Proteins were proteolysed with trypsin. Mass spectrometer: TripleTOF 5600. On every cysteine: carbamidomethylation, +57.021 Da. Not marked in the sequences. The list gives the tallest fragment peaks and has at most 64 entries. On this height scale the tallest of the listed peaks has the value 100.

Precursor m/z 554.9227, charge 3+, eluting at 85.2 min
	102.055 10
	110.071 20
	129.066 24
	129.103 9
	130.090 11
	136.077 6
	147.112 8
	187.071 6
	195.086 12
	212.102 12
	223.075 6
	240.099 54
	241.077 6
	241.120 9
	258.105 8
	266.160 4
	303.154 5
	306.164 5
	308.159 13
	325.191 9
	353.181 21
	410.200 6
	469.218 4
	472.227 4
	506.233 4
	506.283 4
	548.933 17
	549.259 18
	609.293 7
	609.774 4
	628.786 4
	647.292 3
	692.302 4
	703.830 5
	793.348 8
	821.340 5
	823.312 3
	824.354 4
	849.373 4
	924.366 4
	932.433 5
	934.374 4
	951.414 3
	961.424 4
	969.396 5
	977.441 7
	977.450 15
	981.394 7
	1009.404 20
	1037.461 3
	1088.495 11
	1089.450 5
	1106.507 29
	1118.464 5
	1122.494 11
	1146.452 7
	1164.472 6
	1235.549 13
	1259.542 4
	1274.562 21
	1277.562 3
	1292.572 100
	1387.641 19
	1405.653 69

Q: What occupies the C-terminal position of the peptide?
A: Lysine (K).

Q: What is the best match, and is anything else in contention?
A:
1. EQLGEEGYREMGHK, probability 0.99

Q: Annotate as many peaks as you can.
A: 147.112: y1 | 472.227: y4 | 977.450: y8 | 1106.507: y9 | 1235.549: y10 | 1292.572: y11 | 1405.653: y12 | 469.218: y12³⁺ | 258.105: b2 | 129.103: y1-H2O | 266.160: y2-H2O | 1088.495: y9-H2O | 609.774: y10-NH3²⁺ | 1274.562: y11-H2O | 1387.641: y12-H2O | 240.099: b2-H2O | 353.181: b3-H2O | 410.200: b4-H2O | 102.055: a1 | 187.071: internal-GE | 195.086: internal-GH | 506.233: internal-EGYR | 110.071: Imm-H | 136.077: Imm-Y